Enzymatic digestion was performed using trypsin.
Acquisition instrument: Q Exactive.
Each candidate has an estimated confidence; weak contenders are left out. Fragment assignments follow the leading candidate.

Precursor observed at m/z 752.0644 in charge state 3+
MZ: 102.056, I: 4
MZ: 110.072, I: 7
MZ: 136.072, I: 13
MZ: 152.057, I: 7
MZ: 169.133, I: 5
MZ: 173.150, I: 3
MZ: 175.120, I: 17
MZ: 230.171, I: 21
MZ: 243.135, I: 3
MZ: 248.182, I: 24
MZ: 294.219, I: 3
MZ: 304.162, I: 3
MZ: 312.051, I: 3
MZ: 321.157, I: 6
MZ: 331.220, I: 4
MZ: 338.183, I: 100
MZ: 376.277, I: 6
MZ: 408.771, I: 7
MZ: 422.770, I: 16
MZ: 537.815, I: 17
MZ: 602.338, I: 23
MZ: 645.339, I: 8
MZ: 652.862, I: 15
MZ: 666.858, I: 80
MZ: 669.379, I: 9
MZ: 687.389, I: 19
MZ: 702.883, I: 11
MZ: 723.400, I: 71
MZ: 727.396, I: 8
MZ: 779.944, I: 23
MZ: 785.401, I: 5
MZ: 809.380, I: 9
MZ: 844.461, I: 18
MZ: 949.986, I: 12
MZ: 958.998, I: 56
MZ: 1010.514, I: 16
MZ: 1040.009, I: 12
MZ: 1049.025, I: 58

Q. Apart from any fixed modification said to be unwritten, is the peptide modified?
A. Yes, the peptide carries a TMT 6/10/11-plex tag on the N-terminus and a TMT 6/10/11-plex tag on K1.

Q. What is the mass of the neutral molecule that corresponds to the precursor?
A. 2253.171 Da, which is the difference m/z − 1.00728 multiplied by 3.

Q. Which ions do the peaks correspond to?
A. 175.12 = y1; 338.18 = y2; 809.38 = y6; 294.22 = b1²⁺; 422.77 = b3²⁺; 537.82 = b5²⁺; 602.34 = b6²⁺; 666.86 = b7²⁺; 723.40 = b8²⁺; 779.94 = b9²⁺; 844.46 = b10²⁺; 959.00 = b12²⁺; 321.16 = y2-NH3; 949.99 = b12-H2O²⁺; 243.14 = internal EL; 102.06 = immonium E; 230.17 = intact tag

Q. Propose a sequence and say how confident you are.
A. [+229.1629]-K[+229.1629]QETEEELIENDYR
Certainty: 99%

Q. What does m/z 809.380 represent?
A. Peak m/z 809.380 -> y6: the last 6 residues (IENDYR), charge 1+.

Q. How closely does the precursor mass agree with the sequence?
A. +8.1 ppm, based on a calculated m/z of 752.0583.